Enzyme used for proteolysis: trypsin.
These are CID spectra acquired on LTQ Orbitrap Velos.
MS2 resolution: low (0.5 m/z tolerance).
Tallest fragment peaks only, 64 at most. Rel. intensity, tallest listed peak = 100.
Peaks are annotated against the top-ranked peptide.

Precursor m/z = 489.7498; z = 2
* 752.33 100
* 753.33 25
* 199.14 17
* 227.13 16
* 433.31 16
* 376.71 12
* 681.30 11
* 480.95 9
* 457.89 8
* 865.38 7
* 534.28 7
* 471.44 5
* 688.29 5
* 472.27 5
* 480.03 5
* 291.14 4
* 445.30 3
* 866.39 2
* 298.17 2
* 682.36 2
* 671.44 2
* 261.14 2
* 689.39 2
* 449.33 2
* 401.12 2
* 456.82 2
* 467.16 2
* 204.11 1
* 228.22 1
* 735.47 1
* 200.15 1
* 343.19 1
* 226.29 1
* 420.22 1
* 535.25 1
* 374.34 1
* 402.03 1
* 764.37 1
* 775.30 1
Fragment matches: 204.11 (y2 +GK), 291.14 (y3 +S), 534.28 (y5 +NE), 681.30 (y6 +M[Oxidation]), 752.33 (y7 +A), 376.71 (y7++), 865.38 (y8 +L), 433.31 (y8++), 227.13 (b2 +IL), 298.17 (b3 +A), 445.30 (b4 +M[Oxidation]), 688.29 (b6 +NE), 199.14 (a2), 480.95 (prec-H2O++), 535.25 (y5 isotope), 682.36 (y6 isotope), 689.39 (b6 isotope), 753.33 (y7 isotope), 866.39 (y8 isotope)
Ranking:
#1 ILAM[Oxidation]NESGK | 99%
Calculated monoisotopic mass: 977.4852 Da
Mass error: -0.1 ppm
Share of listed intensity explained: 85%
Backbone bonds with an ion: 6 of 8
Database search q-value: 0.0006
Residues the ladder does not order: N5-E6, G8-K9